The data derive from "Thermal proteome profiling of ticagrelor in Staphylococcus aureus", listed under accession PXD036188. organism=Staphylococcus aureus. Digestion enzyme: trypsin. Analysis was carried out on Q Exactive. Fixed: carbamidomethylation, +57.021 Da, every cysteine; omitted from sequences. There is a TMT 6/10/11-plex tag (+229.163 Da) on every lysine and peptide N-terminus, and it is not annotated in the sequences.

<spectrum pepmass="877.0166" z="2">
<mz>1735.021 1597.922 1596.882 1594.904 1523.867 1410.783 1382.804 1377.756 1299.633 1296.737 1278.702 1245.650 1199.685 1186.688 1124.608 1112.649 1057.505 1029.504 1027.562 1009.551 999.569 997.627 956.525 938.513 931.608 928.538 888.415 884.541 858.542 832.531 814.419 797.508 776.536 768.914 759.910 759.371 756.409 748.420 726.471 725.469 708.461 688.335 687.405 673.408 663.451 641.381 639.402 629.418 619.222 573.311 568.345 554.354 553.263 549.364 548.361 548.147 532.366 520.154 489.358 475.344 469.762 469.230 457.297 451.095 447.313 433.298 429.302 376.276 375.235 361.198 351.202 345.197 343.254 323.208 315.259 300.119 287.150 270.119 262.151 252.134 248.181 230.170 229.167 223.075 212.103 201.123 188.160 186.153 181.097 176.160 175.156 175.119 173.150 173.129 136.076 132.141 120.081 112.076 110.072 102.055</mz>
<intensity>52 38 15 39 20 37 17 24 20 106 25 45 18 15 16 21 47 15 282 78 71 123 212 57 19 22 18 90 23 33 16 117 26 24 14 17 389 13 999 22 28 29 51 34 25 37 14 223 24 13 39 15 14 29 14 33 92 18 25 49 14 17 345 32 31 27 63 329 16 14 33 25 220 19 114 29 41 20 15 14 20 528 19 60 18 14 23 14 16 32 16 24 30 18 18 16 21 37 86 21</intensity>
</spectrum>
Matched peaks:
| m/z | ion |
|---|---|
| 726.471 | y5 |
| 230.170 | whole tag |
| 756.409 | b5 |
| 457.297 | b2 |
| 376.276 | y1 |
| 1027.562 | b8 |
| 629.418 | y4 |
| 343.254 | b1 |
| 956.525 | b7 |
| 997.627 | y8 |
| 797.508 | y6 |
| 315.259 | a1 |
| 1296.737 | y11 |
| 532.366 | y3 |
| 884.541 | y7 |
| 1009.551 | b8-H2O |
| 999.569 | a8 |
| 429.302 | a2 |
| 938.513 | b7-H2O |
| 475.344 | y2 |
| 641.381 | b4 |
| 1410.783 | y12 |
| 351.202 | internal PPGV |
| 300.119 | internal PSD |
| 1377.756 | b12 |
| 1112.649 | y9 |
| 1199.685 | y10 |
| 173.129 | internal LS-CO |
| 212.103 | internal NP |
| 1124.608 | b9 |
| 554.354 | b3 |
| 252.134 | internal PPG |
| 201.123 | internal LS |
Best candidate: LNPSDLSAPPGVK - 0.99
Chemical formula: C73[13C]8H135N17[15N]2O23
Theoretical neutral mass: 1752.0187 Da
Mass error: -0.0 ppm
Explained intensity: 74%
From protein: RNA polymerase sigma factor SigA (sigA, P0A0I8)
Neutral mass: 1752.019 Da